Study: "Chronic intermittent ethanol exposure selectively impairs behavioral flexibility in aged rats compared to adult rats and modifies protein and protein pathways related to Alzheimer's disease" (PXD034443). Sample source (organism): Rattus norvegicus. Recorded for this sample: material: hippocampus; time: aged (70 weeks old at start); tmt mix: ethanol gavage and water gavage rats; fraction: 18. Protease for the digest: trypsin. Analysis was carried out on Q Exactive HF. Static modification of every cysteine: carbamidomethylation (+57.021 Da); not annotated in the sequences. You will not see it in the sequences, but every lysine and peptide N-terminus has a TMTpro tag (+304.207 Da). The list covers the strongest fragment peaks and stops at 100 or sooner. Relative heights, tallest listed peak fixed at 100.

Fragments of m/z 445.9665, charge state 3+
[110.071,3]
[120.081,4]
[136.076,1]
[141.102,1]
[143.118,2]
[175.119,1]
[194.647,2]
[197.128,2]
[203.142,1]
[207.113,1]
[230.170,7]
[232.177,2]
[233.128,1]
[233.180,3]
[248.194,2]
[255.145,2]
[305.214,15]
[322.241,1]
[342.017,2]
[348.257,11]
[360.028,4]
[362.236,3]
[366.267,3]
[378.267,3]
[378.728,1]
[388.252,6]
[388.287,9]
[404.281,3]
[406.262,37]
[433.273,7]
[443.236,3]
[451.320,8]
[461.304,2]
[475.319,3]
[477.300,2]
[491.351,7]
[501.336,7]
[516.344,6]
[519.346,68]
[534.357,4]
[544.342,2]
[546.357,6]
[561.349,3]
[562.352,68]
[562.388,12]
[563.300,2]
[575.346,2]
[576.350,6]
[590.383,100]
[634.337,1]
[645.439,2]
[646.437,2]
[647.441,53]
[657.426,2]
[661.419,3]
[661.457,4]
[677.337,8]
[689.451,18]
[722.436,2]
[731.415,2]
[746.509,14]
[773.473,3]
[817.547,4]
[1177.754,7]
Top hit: TLAVIT[-18.0106]K (0.90)
Mods: dehydration on T6
Theoretical neutral mass: 1334.8783 Da
Mass error: -0.4 ppm
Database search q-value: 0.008
Order not shown by the fragments: none
Fragment ions:
590.383 → b3
519.346 → b2
647.441 → y3
406.262 → b1
689.451 → b4
305.214 → tag ion
746.509 → y4
562.388 → a3
451.320 → y1
491.351 → a2
501.336 → b2-H2O
516.344 → y2-H2O
661.457 → a4
534.357 → y2
817.547 → y5
378.267 → a1
197.128 → int IT[-18.0106]